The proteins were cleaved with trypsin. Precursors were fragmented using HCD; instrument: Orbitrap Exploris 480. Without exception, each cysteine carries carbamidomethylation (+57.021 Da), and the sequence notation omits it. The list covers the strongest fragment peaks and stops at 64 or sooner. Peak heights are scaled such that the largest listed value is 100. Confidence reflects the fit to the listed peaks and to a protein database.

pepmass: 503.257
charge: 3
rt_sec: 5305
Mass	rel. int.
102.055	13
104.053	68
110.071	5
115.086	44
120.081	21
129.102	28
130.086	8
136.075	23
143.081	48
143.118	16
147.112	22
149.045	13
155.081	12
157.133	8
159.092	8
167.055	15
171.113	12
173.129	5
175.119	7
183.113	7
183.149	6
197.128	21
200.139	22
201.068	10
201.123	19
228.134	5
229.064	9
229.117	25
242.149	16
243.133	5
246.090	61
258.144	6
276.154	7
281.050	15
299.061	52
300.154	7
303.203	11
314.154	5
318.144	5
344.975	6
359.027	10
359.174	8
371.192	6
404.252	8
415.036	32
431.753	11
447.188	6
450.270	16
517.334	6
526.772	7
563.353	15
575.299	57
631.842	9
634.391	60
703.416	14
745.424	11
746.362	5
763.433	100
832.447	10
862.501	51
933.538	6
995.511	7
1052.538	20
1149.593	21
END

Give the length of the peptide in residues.
A total of 12 residues.

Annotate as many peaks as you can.
147.112 -> y1 +K | 276.154 -> y2 +E | 404.252 -> y3 +K | 517.334 -> y4 +L | 703.416 -> y5 +W | 832.447 -> y6 +E | 995.511 -> y7 +Y | 1052.538 -> y8 +G | 526.772 -> y8^2 | 1149.593 -> y9 +P | 575.299 -> y9^2 | 631.842 -> y10^2 +L | 246.090 -> b2 +MN | 359.174 -> b3 +L | 129.102 -> y1-H2O | 130.086 -> y1-NH3 | 258.144 -> y2-H2O | 229.064 -> b2-NH3 | 318.144 -> internal PGY | 447.188 -> internal PGYE | 102.055 -> Imm-E | 104.053 -> Imm-M | 136.075 -> Imm-Y | 159.092 -> Imm-W

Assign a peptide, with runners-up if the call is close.
- MNLPGYEWLKEK | confident
Further peaks fit a co-eluting peptide: AAVEALFGVK, 2+, precursor 502.79. Ions: 143.081 -> b2 | 242.149 -> b3 | 303.203 -> y3 | 371.192 -> b4 | 450.270 -> y4 | 563.353 -> y5 | 634.391 -> y6 | 763.433 -> y7 | 862.501 -> y8 | 933.538 -> y9